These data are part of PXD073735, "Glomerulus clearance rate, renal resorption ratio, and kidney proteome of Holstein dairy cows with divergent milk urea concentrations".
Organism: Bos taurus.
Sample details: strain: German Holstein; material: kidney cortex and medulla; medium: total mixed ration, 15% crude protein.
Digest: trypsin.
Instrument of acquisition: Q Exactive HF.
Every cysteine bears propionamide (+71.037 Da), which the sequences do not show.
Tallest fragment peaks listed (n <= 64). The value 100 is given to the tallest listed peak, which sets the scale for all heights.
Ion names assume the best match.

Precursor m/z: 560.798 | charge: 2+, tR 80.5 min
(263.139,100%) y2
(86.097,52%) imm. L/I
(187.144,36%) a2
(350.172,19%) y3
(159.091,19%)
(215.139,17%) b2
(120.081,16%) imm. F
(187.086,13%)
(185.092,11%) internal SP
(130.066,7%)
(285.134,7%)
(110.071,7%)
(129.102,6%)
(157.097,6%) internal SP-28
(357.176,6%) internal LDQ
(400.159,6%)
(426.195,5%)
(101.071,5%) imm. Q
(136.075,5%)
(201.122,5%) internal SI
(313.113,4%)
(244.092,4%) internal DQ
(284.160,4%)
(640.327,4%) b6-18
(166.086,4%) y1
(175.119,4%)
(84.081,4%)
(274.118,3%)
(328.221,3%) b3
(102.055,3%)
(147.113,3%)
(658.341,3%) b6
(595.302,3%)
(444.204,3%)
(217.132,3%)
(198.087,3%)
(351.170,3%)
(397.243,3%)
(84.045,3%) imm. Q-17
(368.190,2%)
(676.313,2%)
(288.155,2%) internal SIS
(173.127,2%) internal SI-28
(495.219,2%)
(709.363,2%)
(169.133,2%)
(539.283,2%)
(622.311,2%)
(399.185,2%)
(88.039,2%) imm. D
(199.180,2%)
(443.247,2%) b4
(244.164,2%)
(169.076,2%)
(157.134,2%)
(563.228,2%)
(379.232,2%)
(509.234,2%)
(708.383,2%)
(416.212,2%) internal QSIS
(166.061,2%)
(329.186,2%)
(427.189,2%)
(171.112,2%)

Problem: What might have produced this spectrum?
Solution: TILDQSISPF
ID confidence: firm, 99%

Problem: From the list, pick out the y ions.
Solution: y1, y2 and y3.

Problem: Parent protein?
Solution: Sulfotransferase (SULT1C2, A0ABI0NTS0), residues 326 to 335.